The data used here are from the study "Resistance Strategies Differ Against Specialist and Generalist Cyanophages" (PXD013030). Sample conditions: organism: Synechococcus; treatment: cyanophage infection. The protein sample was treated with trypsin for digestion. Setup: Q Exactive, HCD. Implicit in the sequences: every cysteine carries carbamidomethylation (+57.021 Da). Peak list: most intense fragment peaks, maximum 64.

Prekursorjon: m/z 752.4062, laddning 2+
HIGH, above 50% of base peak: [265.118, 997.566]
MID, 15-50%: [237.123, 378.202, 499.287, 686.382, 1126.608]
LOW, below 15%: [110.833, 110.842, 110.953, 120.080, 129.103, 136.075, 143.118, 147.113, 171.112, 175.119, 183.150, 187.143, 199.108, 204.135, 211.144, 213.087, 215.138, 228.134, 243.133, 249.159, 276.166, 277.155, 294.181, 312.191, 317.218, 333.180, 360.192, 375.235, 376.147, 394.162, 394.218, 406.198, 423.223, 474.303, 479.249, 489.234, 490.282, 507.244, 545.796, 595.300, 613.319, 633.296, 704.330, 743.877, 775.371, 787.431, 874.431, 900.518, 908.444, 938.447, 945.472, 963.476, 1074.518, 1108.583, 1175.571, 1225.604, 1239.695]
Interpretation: TYIEPLTPDVVTR - firm
Explained intensity: 84%; Bond coverage: 10 of 12; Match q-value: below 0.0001; Measured neutral mass: 1502.798 Da
Peaks accounted for:
| m/z | ion |
|---|---|
| 136.075 | Y immonium |
| 171.112 | internal-TP-CO |
| 175.119 | y1 |
| 183.150 | internal-PL-CO |
| 187.143 | internal-LT-CO |
| 199.108 | internal-TP |
| 211.144 | internal-PL |
| 213.087 | internal-PD |
| 215.138 | internal-LT |
| 237.123 | a2 |
| 243.133 | internal-IE |
| 249.159 | internal-YI-CO |
| 265.118 | b2 |
| 276.166 | y2 |
| 277.155 | internal-YI |
| 294.181 | internal-PLT-H2O |
| 312.191 | internal-PLT |
| 360.192 | b3-H2O |
| 375.235 | y3 |
| 378.202 | b3 |
| 394.218 | y7(2+) |
| 406.198 | internal-YIE |
| 474.303 | y4 |
| 479.249 | a4 |
| 489.234 | b4-H2O |
| 490.282 | y9-H2O(2+) |
| 499.287 | y9(2+) |
| 507.244 | b4 |
| 686.382 | y6 |
| 787.431 | y7 |
| 900.518 | y8 |
| 997.566 | y9 |
| 1126.608 | y10 |
| 1239.695 | y11 |